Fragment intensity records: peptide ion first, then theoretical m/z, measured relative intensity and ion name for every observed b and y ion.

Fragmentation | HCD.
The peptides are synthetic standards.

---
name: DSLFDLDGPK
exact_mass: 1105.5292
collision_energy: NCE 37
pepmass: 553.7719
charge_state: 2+
mz: [147.113, 203.066, 244.166, 301.187, 316.150, 416.214, 529.298, 644.325, 791.393, 904.477, 991.509]
intensity: [0.097, 0.235, 0.235, 0.934, 0.040, 0.209, 0.333, 0.605, 1.000, 0.152, 0.010]
ann: ["y_1", "b_2", "y_2", "y_3", "b_3", "y_4", "y_5", "y_6", "y_7", "y_8", "y_9"]

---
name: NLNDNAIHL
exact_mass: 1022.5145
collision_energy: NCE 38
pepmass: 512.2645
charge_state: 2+
mz: [132.102, 228.134, 269.161, 342.177, 382.245, 453.282, 457.204, 567.325, 682.352, 796.395]
intensity: [0.017, 0.113, 1.000, 0.009, 0.102, 0.052, 0.007, 0.051, 0.052, 0.107]
ann: ["y_1", "b_2", "y_2", "b_3", "y_3", "y_4", "b_4", "y_5", "y_6", "y_7"]

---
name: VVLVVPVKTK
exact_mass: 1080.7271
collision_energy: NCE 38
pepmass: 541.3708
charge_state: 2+
mz: [147.113, 199.144, 248.160, 286.692, 312.228, 376.255, 411.297, 475.324, 572.377, 671.445, 770.513, 883.598]
intensity: [0.501, 0.680, 0.089, 0.057, 0.431, 0.249, 0.070, 0.071, 1.000, 0.403, 0.157, 0.231]
ann: ["y_1", "b_2", "y_2", "y_5^2", "b_3", "y_3", "b_4", "y_4", "y_5", "y_6", "y_7", "y_8"]

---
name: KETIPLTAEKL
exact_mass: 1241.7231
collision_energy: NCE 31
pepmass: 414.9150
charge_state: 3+
mz: [132.102, 258.145, 260.197, 359.193, 389.239, 460.277, 472.277, 561.324, 569.329, 674.408]
intensity: [0.173, 0.307, 0.390, 0.081, 0.134, 0.201, 1.000, 0.445, 0.156, 0.068]
ann: ["y_1", "b_2", "y_2", "b_3", "y_3", "y_4", "b_4", "y_5", "b_5", "y_6"]

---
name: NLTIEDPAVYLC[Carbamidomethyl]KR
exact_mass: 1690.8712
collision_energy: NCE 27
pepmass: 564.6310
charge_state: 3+
mz: [175.119, 228.134, 303.214, 329.182, 370.200, 419.734, 442.266, 463.245, 503.779, 561.292, 576.329, 625.814, 682.356, 732.879, 739.392, 789.421, 838.460, 909.497, 1006.550, 1121.577, 1250.620]
intensity: [0.022, 0.210, 0.005, 0.055, 0.022, 0.010, 0.003, 0.033, 0.351, 0.138, 0.052, 0.348, 0.334, 1.000, 0.156, 0.014, 0.043, 0.023, 0.162, 0.053, 0.061]
ann: ["y_1", "b_2", "y_2", "b_3", "y_5^2", "y_6^2", "b_4", "y_3", "y_8^2", "y_9^2", "y_4", "y_10^2", "y_11^2", "y_12^2", "y_5", "y_13^2", "y_6", "y_7", "y_8", "y_9", "y_10"]

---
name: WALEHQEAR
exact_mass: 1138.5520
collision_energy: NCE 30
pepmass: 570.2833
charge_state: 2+
mz: [175.119, 246.156, 258.124, 320.662, 371.208, 375.199, 385.183, 441.725, 477.244, 483.227, 500.250, 503.257, 637.309, 640.316, 765.368, 769.359, 882.443, 894.410, 953.480, 965.448]
intensity: [0.139, 0.487, 0.730, 0.370, 0.158, 0.142, 0.101, 0.717, 0.720, 0.016, 0.069, 0.385, 0.097, 0.803, 0.045, 0.775, 1.000, 0.127, 0.463, 0.018]
ann: ["y_1", "y_2", "b_2", "y_5^2", "b_3", "y_3", "y_6^2", "y_7^2", "y_8^2", "b_8^2", "b_4", "y_4", "b_5", "y_5", "b_6", "y_6", "y_7", "b_7", "y_8", "b_8"]

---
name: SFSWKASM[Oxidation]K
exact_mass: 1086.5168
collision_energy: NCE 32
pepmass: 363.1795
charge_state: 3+
mz: [147.113, 235.108, 294.148, 381.180, 383.699, 427.215, 452.217, 580.312, 766.392]
intensity: [0.974, 0.346, 0.282, 0.377, 0.102, 0.234, 1.000, 0.848, 0.120]
ann: ["y_1", "b_2", "y_2", "y_3", "y_6^2", "y_7^2", "y_4", "y_5", "y_6"]

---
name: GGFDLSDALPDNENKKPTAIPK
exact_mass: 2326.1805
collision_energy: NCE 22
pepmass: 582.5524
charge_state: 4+
mz: [115.050, 147.113, 244.166, 262.119, 377.146, 484.600, 490.230, 522.295, 545.974, 584.316, 613.327, 620.356, 651.021, 677.870, 689.364, 692.289, 726.396, 738.386, 763.326, 782.938, 818.457, 875.970, 919.486]
intensity: [0.036, 0.018, 0.031, 0.094, 0.132, 0.373, 0.118, 0.055, 0.065, 0.148, 0.582, 0.016, 0.343, 0.027, 0.543, 0.028, 1.000, 0.112, 0.150, 0.047, 0.038, 0.049, 0.073]
ann: ["b_2", "y_1", "y_2", "b_3", "b_4", "y_13^3", "b_5", "y_14^3", "y_15^3", "y_16^3", "y_17^3", "y_11^2", "y_18^3", "y_12^2", "y_19^3", "b_7", "y_13^2", "y_20^3", "b_8", "y_14^2", "y_15^2", "y_16^2", "y_17^2"]

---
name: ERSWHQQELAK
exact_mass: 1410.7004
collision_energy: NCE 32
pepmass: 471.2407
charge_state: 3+
mz: [147.113, 218.150, 331.234, 348.664, 412.694, 427.230, 476.723, 541.244, 559.262, 588.335, 597.786, 633.305, 696.321, 716.394, 824.380]
intensity: [0.293, 0.099, 0.106, 0.088, 0.243, 0.053, 0.379, 1.000, 0.124, 0.107, 0.238, 0.035, 0.315, 0.121, 0.098]
ann: ["y_1", "y_2", "y_3", "b_5^2", "b_6^2", "y_7^2", "b_7^2", "b_8^2", "b_4", "y_5", "b_9^2", "b_10^2", "b_5", "y_6", "b_6"]

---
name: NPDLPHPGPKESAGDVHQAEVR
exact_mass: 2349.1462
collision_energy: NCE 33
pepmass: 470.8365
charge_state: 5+
mz: [175.119, 212.103, 274.187, 370.196, 403.230, 419.730, 474.267, 477.244, 505.754, 508.258, 527.266, 527.277, 541.273, 559.617, 584.789, 602.326, 605.303, 637.654, 649.310, 739.385, 838.921]
intensity: [0.343, 0.069, 0.569, 0.667, 0.163, 0.880, 0.582, 0.096, 0.544, 0.284, 0.318, 0.318, 0.320, 0.872, 0.428, 1.000, 0.183, 0.424, 0.263, 0.274, 0.310]
ann: ["y_1", "b_2", "y_2", "y_6^2", "y_3", "y_7^2", "y_4", "y_8^2", "y_9^2", "y_14^3", "y_15^3", "b_10^2", "y_10^2", "y_16^3", "y_11^2", "y_5", "y_17^3", "y_18^3", "y_12^2", "y_6", "y_16^2"]

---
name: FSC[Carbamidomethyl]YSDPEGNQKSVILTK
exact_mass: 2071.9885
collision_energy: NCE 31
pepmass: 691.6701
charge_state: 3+
mz: [147.113, 235.108, 248.160, 361.245, 395.138, 474.329, 544.327, 657.375, 660.429, 714.888, 758.404, 788.524, 839.936, 919.951, 963.467, 1087.647, 1313.742, 1515.801]
intensity: [0.165, 0.200, 0.250, 0.210, 0.120, 0.080, 0.137, 1.000, 0.079, 0.193, 0.541, 0.051, 0.395, 0.214, 0.172, 0.058, 0.132, 0.031]
ann: ["y_1", "b_2", "y_2", "y_3", "b_3", "y_4", "y_10^2", "y_12^2", "y_6", "y_13^2", "y_14^2", "y_7", "y_15^2", "y_16^2", "y_17^2", "y_10", "y_12", "y_14"]

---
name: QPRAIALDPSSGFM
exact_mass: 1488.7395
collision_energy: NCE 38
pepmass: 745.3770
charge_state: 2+
mz: [150.058, 297.127, 566.341, 625.265, 637.378, 750.462, 865.489, 1049.574, 1136.606, 1193.627]
intensity: [0.157, 0.195, 0.050, 0.085, 0.083, 0.141, 1.000, 0.045, 0.028, 0.084]
ann: ["y_1", "y_2", "b_5", "y_6", "b_6", "b_7", "b_8", "b_10", "b_11", "b_12"]

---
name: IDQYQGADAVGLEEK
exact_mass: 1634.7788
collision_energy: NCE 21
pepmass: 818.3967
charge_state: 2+
mz: [147.113, 229.118, 276.155, 357.177, 405.198, 518.282, 520.240, 558.780, 575.304, 640.312, 648.299, 674.372, 704.341, 705.320, 745.409, 761.855, 776.357, 860.436, 891.384, 931.473, 962.421, 988.495, 1061.490, 1116.553, 1118.511, 1231.595, 1279.616, 1360.638, 1407.675, 1489.681]
intensity: [0.053, 0.068, 0.123, 0.537, 0.273, 0.065, 0.298, 0.018, 0.651, 0.046, 0.388, 0.173, 0.406, 0.067, 0.154, 0.117, 0.107, 0.295, 0.083, 0.145, 0.078, 1.000, 0.225, 0.441, 0.041, 0.090, 0.326, 0.037, 0.018, 0.027]
ann: ["y_1", "b_2", "y_2", "b_3", "y_3", "y_4", "b_4", "y_11^2", "y_5", "y_12^2", "b_5", "y_6", "y_13^2", "b_6", "y_7", "y_14^2", "b_7", "y_8", "b_8", "y_9", "b_9", "y_10", "b_10", "y_11", "b_11", "b_12", "y_12", "b_13", "y_13", "b_14"]